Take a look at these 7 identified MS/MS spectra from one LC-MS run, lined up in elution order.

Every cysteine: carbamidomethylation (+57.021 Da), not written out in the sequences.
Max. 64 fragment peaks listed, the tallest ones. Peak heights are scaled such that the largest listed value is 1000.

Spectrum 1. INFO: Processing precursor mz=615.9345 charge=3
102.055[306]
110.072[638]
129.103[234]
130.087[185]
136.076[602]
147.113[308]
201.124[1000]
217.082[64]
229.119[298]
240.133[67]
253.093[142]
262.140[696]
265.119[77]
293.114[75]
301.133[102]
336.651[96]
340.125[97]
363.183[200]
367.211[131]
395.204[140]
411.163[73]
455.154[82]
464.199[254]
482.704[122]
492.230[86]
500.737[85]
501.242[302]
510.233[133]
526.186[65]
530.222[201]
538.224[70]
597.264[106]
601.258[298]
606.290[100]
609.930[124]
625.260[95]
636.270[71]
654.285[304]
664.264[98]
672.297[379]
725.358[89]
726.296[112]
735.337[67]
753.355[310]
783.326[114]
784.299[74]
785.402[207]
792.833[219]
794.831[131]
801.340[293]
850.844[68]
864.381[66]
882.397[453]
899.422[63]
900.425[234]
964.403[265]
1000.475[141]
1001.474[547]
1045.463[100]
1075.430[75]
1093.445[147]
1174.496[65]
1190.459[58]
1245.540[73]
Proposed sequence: GSLHDSGVEYEAHSDDK
Estimated confidence: 0.99
Labelled peaks:
m/z 102.055: imm(E)
m/z 110.072: imm(H)
m/z 129.103: y1-H2O
m/z 130.087: y1-NH3
m/z 136.076: imm(Y)
m/z 147.113: y1
m/z 201.124: SL internal
m/z 229.119: VE internal
m/z 240.133: b3-H2O
m/z 253.093: HD internal
m/z 262.140: y2
m/z 265.119: EY-CO internal
m/z 293.114: EY internal
m/z 301.133: y5^2
m/z 336.651: y6^2
m/z 340.125: HDS internal
m/z 367.211: a4
m/z 395.204: b4
m/z 411.163: AHSD internal
m/z 455.154: HSDD internal
m/z 464.199: y4
m/z 482.704: y8^2
m/z 510.233: b5
m/z 530.222: y14^3
m/z 538.224: y9-H2O^2
m/z 597.264: b6
m/z 601.258: y5
m/z 609.930: precursor-H2O^3
m/z 636.270: b7-H2O
m/z 654.285: b7
m/z 672.297: y6
m/z 725.358: a8
m/z 726.296: y13^2
m/z 735.337: b8-H2O
m/z 753.355: b8
m/z 783.326: y7-H2O
m/z 792.833: b15^2
m/z 794.831: y14^2
m/z 801.340: y7
m/z 864.381: b9-H2O
m/z 882.397: b9
m/z 964.403: y8
m/z 1045.463: b10
m/z 1075.430: y9-H2O
m/z 1093.445: y9
m/z 1174.496: b11
m/z 1245.540: b12

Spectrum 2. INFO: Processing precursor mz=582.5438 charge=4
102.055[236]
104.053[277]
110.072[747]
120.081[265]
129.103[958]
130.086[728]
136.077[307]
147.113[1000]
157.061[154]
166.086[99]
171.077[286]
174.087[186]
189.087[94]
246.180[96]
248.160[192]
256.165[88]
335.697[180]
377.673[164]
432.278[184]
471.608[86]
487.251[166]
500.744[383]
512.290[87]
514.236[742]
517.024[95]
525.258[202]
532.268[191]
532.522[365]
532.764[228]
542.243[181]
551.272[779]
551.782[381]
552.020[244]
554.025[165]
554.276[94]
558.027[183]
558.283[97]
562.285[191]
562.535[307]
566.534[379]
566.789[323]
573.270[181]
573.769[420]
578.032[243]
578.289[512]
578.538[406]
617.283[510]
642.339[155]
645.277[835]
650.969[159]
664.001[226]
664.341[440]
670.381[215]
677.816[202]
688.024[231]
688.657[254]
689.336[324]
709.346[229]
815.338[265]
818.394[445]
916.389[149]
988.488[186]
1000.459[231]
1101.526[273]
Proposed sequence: NSHCVRFVPQEM[Oxidation]GVHTVSVK
Estimated confidence: 0.90
Labelled peaks:
m/z 102.055: imm(E)
m/z 104.053: imm(M)
m/z 110.072: imm(H)
m/z 120.081: imm(F)
m/z 129.103: y1-H2O
m/z 130.086: y1-NH3
m/z 147.113: y1
m/z 174.087: a2
m/z 246.180: y2
m/z 335.697: y6^2
m/z 377.673: b6^2
m/z 432.278: y4
m/z 487.251: y9^2
m/z 500.744: b8^2
m/z 532.268: y18^4
m/z 532.522: y18^4+i
m/z 551.782: y10^2
m/z 554.025: y19^4
m/z 554.276: y19^4+i
m/z 566.534: precursor-CH4SO^4
m/z 566.789: precursor-CH4SO^4+i
m/z 578.032: precursor-H2O^4
m/z 578.289: precursor-NH3^4
m/z 578.538: precursor-NH3^4+i
m/z 664.341: y12^2
m/z 670.381: y6
m/z 677.816: b11^2
m/z 709.346: y18^3
m/z 1000.459: b8

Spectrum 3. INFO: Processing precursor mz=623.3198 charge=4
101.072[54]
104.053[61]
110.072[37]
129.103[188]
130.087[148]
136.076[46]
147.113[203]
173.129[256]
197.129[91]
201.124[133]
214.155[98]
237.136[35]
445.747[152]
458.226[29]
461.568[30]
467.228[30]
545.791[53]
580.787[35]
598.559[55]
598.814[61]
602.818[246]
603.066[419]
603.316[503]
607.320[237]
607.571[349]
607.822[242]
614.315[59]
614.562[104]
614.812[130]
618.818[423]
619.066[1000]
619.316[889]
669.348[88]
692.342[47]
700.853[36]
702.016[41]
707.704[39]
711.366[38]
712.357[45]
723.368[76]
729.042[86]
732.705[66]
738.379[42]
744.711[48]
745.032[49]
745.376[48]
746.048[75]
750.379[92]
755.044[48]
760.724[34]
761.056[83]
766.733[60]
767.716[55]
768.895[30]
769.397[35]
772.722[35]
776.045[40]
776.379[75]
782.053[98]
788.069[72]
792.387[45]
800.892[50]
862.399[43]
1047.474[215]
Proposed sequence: QLQDEM[Oxidation]LRRVDAENRLQTMK
Estimated confidence: 0.90
Labelled peaks:
m/z 101.072: a1
m/z 104.053: imm(M)
m/z 129.103: y1-H2O
m/z 130.087: y1-NH3
m/z 147.113: y1
m/z 214.155: a2
m/z 445.747: y7^2
m/z 467.228: b4-H2O
m/z 545.791: y9^2
m/z 603.316: y5-NH3
m/z 607.320: precursor-CH4SO^4
m/z 607.571: precursor-CH4SO^4+i
m/z 607.822: precursor-CH4SO^4+2i
m/z 618.818: precursor-H2O^4
m/z 619.066: precursor-NH3^4
m/z 619.316: precursor-NH3^4+i
m/z 669.348: y16^3
m/z 692.342: b11-NH3^2
m/z 700.853: b11^2
m/z 738.379: b18^3
m/z 750.379: y18^3
m/z 782.053: b19^3
m/z 788.069: y19^3
m/z 792.387: b13-NH3^2
m/z 800.892: b13^2

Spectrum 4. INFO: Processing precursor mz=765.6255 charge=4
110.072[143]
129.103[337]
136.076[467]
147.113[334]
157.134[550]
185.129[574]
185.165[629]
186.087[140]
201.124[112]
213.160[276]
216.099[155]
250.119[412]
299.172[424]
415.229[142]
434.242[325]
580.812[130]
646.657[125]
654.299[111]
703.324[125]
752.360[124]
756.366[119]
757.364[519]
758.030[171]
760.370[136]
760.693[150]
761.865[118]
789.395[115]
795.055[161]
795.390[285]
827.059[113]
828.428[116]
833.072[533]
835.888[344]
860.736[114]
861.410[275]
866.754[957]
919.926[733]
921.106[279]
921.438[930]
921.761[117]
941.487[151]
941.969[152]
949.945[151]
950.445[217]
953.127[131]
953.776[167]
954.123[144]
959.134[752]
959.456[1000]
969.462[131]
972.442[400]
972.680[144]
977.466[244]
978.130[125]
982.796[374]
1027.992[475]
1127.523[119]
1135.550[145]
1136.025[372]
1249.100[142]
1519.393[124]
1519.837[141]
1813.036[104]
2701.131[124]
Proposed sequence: LANYTNLSQGVVEHEEDEESRRREAK
Estimated confidence: 0.90
Labelled peaks:
m/z 110.072: imm(H)
m/z 129.103: y1-H2O
m/z 136.076: imm(Y)
m/z 147.113: y1
m/z 157.134: a2
m/z 185.129: b2
m/z 186.087: AN internal
m/z 201.124: y2-NH3
m/z 216.099: TN internal
m/z 299.172: b3
m/z 580.812: y9^2
m/z 757.364: y19^3
m/z 795.055: y20^3
m/z 795.390: y20^3+i
m/z 833.072: y21^3
m/z 835.888: y13^2
m/z 866.754: y22^3
m/z 921.106: y23^3
m/z 949.945: y15^2
m/z 950.445: b17^2
m/z 959.134: y24^3
m/z 982.796: y25^3
m/z 1027.992: y17^2
m/z 1135.550: y19^2
m/z 1249.100: y21^2

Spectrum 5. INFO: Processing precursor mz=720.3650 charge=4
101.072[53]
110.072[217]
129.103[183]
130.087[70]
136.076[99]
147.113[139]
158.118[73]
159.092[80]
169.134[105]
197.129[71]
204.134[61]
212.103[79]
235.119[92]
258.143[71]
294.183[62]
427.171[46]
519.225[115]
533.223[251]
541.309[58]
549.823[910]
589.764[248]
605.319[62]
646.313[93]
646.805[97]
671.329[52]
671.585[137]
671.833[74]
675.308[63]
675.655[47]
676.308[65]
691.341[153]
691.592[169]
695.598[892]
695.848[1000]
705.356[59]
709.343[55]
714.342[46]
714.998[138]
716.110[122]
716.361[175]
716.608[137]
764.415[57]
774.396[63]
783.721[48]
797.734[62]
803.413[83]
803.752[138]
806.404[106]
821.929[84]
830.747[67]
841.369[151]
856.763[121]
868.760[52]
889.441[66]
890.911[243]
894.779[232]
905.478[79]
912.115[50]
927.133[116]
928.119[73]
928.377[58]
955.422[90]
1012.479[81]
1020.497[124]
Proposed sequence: VPNCSGTRNLHDNLSDLRAQVAANQK
Estimated confidence: 0.90
Labelled peaks:
m/z 101.072: imm(Q)
m/z 110.072: imm(H)
m/z 129.103: y1-H2O
m/z 130.087: y1-NH3
m/z 147.113: y1
m/z 169.134: a2
m/z 197.129: b2
m/z 258.143: y2-NH3
m/z 541.309: y10-NH3^2
m/z 549.823: y10^2
m/z 671.329: y24^4
m/z 671.585: y24^4+i
m/z 671.833: y24^4+2i
m/z 676.308: b12^2
m/z 695.598: y25^4
m/z 695.848: y25^4+i
m/z 716.110: precursor-NH3^4
m/z 716.361: precursor-NH3^4+i
m/z 716.608: precursor-NH3^4+2i
m/z 764.415: y14^2
m/z 774.396: y21^3
m/z 803.413: y22^3
m/z 803.752: y22^3+i
m/z 821.929: y15^2
m/z 830.747: b23^3
m/z 856.763: y23^3
m/z 868.760: b24^3
m/z 890.911: b16^2
m/z 894.779: y24^3
m/z 927.133: y25^3

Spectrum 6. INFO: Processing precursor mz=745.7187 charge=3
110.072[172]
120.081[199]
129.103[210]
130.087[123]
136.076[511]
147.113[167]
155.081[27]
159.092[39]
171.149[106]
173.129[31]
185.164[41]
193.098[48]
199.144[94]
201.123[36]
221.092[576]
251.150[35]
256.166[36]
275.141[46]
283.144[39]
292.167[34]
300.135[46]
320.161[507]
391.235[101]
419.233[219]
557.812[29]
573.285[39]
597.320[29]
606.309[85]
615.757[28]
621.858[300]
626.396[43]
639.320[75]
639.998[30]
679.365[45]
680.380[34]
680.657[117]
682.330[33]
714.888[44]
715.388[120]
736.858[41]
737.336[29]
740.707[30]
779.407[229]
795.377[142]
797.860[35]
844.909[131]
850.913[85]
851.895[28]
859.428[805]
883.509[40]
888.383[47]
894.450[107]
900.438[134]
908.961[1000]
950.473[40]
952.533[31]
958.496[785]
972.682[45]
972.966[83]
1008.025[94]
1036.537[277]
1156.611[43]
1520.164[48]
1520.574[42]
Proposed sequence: YGVVVCEADTGRIHRFVEK
Estimated confidence: 0.99
Labelled peaks:
m/z 110.072: imm(H)
m/z 120.081: imm(F)
m/z 129.103: y1-H2O
m/z 130.087: y1-NH3
m/z 136.076: imm(Y)
m/z 147.113: y1
m/z 171.149: VV-CO internal
m/z 193.098: a2
m/z 199.144: VV internal
m/z 221.092: b2
m/z 251.150: IH internal
m/z 256.166: GVV internal
m/z 292.167: a3
m/z 320.161: b3
m/z 391.235: a4
m/z 419.233: b4
m/z 621.858: y10^2
m/z 679.365: y11^2
m/z 714.888: y12^2
m/z 779.407: y13^2
m/z 850.913: y14-NH3^2
m/z 859.428: y14^2
m/z 900.438: y15-NH3^2
m/z 908.961: y15^2
m/z 958.496: y16^2
m/z 1008.025: y17^2
m/z 1036.537: y18^2

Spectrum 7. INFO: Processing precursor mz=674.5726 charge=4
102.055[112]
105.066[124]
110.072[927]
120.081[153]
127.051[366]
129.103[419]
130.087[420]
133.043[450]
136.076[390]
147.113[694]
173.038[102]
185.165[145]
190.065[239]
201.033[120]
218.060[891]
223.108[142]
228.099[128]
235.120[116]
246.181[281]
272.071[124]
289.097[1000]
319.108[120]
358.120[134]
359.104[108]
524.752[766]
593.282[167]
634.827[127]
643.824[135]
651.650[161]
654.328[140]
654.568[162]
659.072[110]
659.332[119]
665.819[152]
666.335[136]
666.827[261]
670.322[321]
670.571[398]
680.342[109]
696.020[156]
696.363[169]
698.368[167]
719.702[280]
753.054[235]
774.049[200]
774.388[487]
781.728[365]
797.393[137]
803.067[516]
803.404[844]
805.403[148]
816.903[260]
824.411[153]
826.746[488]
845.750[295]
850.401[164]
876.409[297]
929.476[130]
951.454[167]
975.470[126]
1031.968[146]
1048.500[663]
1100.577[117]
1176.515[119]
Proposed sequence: CGASYAQVM[Oxidation]RTVGIHPTCSEEVVK
Estimated confidence: 0.99
Labelled peaks:
m/z 102.055: imm(E)
m/z 110.072: imm(H)
m/z 129.103: y1-H2O
m/z 130.087: y1-NH3
m/z 133.043: a1
m/z 136.076: imm(Y)
m/z 147.113: y1
m/z 190.065: a2
m/z 218.060: b2
m/z 235.120: HP internal
m/z 246.181: y2
m/z 289.097: b3
m/z 358.120: b4-H2O
m/z 524.752: y9^2
m/z 593.282: y10^2
m/z 670.322: precursor-NH3^4
m/z 670.571: precursor-NH3^4+i
m/z 696.020: y18^3
m/z 719.702: y19^3
m/z 774.049: y20^3
m/z 774.388: y20^3+i
m/z 803.067: y21^3
m/z 803.404: y21^3+i
m/z 826.746: y22^3
m/z 845.750: y23^3
m/z 850.401: y7
m/z 951.454: y8
m/z 1048.500: y9

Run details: The biological source of the sample is Homo sapiens. Sample details: method: Q Exactive, LC-MS/MS. Digestion: trypsin. Method used for fragmentation: HCD.